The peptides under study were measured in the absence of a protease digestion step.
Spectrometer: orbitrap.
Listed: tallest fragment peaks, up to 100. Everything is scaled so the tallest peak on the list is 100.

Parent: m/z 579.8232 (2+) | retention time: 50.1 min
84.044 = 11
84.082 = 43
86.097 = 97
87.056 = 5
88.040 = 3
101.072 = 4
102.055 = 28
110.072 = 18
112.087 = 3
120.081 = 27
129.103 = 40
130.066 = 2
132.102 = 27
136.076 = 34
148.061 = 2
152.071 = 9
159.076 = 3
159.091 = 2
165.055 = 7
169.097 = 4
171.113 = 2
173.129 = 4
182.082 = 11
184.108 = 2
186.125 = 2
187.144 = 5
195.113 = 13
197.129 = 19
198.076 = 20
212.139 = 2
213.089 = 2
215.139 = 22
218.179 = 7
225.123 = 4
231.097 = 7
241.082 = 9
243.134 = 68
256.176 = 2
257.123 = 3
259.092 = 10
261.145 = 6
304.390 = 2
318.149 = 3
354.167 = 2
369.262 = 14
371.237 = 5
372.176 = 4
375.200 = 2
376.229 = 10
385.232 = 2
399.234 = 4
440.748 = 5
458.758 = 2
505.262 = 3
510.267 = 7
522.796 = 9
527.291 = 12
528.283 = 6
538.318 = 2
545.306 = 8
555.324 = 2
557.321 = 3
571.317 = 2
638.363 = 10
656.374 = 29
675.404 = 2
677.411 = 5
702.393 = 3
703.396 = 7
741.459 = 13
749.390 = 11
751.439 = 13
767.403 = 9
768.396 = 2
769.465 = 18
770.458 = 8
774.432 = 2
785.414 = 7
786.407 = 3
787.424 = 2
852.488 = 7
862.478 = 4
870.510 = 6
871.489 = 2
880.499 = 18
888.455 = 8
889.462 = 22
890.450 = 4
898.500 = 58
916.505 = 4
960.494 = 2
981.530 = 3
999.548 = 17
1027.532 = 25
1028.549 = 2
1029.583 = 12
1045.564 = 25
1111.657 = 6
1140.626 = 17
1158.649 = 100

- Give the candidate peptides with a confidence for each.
  EIREKLEEL (prob. 0.98)

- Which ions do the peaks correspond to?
  Imm-E-H2O 84.044 | Imm-K-NH3 84.082 | Imm-L/I 86.097 | a1 102.055 | Imm-R-NH3 112.087 | y1 132.102 | a2 215.139 | b2-H2O 225.123 | internal EE-CO 231.097 | internal EE-H2O 241.082 | b2 243.134 | internal EE 259.092 | y2 261.145 | a3 371.237 | y3-H2O 372.176 | b6-H2O++ 376.229 | b6++ 385.232 | b3 399.234 | b7-H2O++ 440.748 | y7++ 458.758 | b8-H2O++ 505.262 | b4-H2O 510.267 | b4 528.283 | precursor-NH3++ 571.317 | b5-H2O 638.363 | b5 656.374 | a6 741.459 | b6-H2O 751.439 | b6 769.465 | a7 870.510 | b7-H2O 880.499 | b7 898.500 | y7 916.505 | a8 999.548 | b8 1027.532 | y8 1029.583

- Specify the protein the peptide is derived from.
  Putative RNA-binding protein Luc7-like 2 (LUC7L2, Q9Y383), residues 220 to 228.

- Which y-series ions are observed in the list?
  y1, y2, y7 and y8.